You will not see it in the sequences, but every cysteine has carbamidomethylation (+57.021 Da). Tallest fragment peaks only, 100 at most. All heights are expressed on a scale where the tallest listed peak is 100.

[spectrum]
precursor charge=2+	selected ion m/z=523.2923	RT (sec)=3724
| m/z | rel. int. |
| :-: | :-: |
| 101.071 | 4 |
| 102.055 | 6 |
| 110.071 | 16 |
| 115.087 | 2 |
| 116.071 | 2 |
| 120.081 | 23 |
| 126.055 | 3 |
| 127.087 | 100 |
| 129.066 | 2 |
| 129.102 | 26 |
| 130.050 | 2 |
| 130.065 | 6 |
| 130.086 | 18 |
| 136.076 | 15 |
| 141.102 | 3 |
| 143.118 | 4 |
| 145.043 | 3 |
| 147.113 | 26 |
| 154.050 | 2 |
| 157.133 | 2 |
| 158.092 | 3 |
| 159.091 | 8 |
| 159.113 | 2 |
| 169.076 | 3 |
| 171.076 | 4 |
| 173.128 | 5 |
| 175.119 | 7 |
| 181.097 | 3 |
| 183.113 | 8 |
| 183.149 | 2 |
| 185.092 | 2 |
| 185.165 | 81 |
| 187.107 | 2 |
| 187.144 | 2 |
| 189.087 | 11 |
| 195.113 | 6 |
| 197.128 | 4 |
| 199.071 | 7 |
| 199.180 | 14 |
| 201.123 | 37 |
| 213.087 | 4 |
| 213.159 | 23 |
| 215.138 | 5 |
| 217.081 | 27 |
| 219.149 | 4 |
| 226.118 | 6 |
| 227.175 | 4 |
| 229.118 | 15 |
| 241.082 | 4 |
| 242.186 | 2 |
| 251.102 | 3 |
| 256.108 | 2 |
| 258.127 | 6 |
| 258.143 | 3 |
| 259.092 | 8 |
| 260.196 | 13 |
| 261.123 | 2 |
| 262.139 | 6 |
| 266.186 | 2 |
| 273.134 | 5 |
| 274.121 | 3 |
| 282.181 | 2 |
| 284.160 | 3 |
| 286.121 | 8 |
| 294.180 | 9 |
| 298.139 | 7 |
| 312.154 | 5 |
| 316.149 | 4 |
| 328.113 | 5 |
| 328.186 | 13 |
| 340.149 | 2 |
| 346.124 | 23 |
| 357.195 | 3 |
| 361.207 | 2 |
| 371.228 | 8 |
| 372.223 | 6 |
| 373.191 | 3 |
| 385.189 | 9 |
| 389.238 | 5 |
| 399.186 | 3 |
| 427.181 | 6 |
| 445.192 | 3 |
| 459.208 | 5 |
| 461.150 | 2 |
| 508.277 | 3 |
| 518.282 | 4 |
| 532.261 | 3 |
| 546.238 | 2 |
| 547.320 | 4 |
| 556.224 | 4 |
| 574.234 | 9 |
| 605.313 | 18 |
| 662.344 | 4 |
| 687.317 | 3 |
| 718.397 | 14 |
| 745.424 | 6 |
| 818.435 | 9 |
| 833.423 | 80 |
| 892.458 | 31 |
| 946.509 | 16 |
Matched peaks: 185.165 a2 | 833.423 y7 | 129.102 y1-H2O | 147.113 y1 | 346.124 internal SEE | 213.159 b2 | 130.086 y1-NH3 | 605.313 y5 | 946.509 y8 | 718.397 y6 | 260.196 y2 | 328.186 b3 | 371.228 y3-H2O | 298.139 internal DIS-H2O | 102.055 Imm-E | 459.208 internal ISEE | 389.238 y3 | 328.113 internal SEE-H2O | 316.149 internal DIS | 518.282 y4 | 445.192 internal DISE | 242.186 y2-H2O
Rank 1: VLDISEEIK
Estimated confidence: very strong
Competing matches: none in contention
Mods: none; Formula: C46H80N10O17; Precursor error: -0.2 ppm; Explained intensity: 41%; Cleavages seen: 8 of 8; Observed mass: 1044.570 Da; Order not fixed by the main ion series: none

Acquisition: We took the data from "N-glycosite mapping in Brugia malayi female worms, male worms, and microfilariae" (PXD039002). The specimen is from Brugia malayi. The study maps N-linked glycosylation sites across the proteome of the filarial parasite Brugia malayi at three host stages: adult female worms, adult male worms and microfilariae. Tryptic peptides were deglycosylated with PNGase F in 18O water, either without enrichment (total) or after Fbs1-GYR enrichment of N-glycopeptides. Each stage sample was a pooled lysate analysed in technical triplicate. Sample conditions: material: microfilariae; time: microfilariae; treatment: PNGase F deglycosylation in 18O water; extract: total tryptic peptides (no enrichment). The proteins had been digested by trypsin. The measurements used Q Exactive as the mass spectrometer and HCD for fragmentation.